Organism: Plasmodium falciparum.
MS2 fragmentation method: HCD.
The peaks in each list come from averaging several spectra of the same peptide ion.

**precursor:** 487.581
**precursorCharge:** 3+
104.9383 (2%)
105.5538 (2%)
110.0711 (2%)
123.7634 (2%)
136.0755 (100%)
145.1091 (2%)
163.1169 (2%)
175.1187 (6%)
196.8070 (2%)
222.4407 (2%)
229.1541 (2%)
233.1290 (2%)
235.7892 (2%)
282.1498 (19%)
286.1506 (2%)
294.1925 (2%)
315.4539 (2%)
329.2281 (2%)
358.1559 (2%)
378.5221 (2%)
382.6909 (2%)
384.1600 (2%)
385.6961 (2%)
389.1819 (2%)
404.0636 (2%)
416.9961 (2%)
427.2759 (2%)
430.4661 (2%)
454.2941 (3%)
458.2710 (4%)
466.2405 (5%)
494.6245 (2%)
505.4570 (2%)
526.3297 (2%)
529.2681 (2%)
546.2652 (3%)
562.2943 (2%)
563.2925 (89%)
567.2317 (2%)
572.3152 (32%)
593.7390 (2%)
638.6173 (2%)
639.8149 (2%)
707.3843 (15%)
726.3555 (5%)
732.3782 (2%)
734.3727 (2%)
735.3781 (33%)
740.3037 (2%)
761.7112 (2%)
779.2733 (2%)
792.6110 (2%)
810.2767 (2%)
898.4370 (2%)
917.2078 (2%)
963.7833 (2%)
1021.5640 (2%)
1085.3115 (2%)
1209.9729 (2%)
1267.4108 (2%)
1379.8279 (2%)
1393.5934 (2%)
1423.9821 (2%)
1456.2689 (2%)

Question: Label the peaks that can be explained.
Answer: 175.1187 = y1, 466.2405 = y3, 563.2925 = y4, 282.1498 = y4^2, 726.3555 = y5, 329.2281 = b2, 458.2710 = b3, 572.3152 = b4, 735.3781 = b5, 898.4370 = b6, 286.1506 = y2-NH3, 546.2652 = y4-NH3, 707.3843 = a5, 389.1819 = int PYQ, 136.0755 = Y immonium, 145.1091 = intact tag

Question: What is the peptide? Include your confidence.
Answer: [iTRAQ4plex]-LAENYYPYQR
Conf.: 99%
Other possibilities: -

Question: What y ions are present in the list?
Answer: y1, y3, y4 and y5.

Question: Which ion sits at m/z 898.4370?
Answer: The peak at m/z 898.4370 belongs to b6, i.e. the first 6 residues (LAENYY), charge 1+.

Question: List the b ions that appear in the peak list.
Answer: b2, b3, b4, b5 and b6.